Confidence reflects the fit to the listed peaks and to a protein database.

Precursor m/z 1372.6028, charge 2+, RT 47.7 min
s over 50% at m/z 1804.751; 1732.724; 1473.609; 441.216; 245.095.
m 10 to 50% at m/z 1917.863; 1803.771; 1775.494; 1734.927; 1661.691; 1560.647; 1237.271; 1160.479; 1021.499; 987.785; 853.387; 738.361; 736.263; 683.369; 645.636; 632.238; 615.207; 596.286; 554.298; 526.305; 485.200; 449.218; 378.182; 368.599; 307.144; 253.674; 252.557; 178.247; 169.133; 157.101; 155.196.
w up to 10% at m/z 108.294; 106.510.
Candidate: NGESPM(ox)PVIAATSPTDC(cam)FDAAFAAC(cam)K (confidence 99%)
PTMs: oxidation on M6, carbamidomethylation on C17 and carbamidomethylation on C25
Formula: C116H178N30O41S3
Calculated mass: 2743.1928 Da
Backbone bonds with an ion: 14 of 25
Residues whose order the peaks leave open: N1-P5, P7-I9, P14-D16, C17-F18, C25-K26
Peak labels: 307.144 (y2), 378.182 (y3), 449.218 (y4), 596.286 (y5), 738.361 (y7), 853.387 (y8), 1160.479 (y10), 1473.609 (y13), 1560.647 (y14), 1661.691 (y15), 1732.724 (y16), 1803.771 (y17), 485.200 (b5), 632.238 (b6), 615.207 (b6-NH3), 245.095 (internal PM(ox)), 441.216 (internal PM(ox)PV), 554.298 (internal PM(ox)PVI), 736.263 (internal PTDC(cam)FD)

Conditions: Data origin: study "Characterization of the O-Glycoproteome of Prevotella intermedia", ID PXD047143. The specimen is from Prevotella intermedia ATCC 25611 = DSM 20706. Conditions of this sample: strain: ATCC 25611. Peptides were generated by digestion with trypsin. The mass spectrometer was Orbitrap Fusion Lumos.